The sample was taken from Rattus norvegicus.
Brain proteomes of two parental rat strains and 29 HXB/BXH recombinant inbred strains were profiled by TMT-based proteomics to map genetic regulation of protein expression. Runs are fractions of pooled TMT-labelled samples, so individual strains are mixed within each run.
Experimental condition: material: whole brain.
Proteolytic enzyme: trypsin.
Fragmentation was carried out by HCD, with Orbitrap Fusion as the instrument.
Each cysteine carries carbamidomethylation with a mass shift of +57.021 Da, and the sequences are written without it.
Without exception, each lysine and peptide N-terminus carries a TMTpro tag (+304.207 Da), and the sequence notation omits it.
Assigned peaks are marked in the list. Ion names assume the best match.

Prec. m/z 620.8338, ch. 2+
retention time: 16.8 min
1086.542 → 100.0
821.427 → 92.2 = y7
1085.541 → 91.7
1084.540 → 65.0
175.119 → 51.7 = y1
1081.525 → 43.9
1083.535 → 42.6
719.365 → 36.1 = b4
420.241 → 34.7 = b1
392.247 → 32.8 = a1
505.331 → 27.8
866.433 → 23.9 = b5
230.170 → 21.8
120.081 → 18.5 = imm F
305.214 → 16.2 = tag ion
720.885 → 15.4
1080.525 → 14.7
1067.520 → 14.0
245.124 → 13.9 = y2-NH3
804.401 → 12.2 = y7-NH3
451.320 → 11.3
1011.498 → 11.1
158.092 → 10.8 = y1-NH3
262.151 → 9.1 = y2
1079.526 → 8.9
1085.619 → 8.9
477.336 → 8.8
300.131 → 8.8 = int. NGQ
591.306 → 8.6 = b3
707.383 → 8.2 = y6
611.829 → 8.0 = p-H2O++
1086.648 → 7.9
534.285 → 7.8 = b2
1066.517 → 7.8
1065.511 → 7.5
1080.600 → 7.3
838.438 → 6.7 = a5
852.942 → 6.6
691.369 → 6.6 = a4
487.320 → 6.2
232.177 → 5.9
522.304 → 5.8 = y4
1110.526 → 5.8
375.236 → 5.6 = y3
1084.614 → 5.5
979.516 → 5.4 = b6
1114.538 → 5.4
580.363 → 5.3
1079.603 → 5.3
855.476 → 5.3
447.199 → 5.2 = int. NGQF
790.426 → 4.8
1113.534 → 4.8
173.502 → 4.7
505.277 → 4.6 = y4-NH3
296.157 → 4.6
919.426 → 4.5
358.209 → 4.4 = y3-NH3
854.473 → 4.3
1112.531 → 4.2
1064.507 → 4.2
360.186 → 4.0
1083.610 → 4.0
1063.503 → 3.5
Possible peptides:
1) DNGQFLSR (prob. 99%)
Formula: C47[13C]7H86N14[15N]2O17; Theoretical neutral mass: 1239.6532 Da; Error: -0.2 ppm; Intensity explained: 42%; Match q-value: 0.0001; Measured neutral mass: 1239.653 Da; Order not fixed by the main ion series: none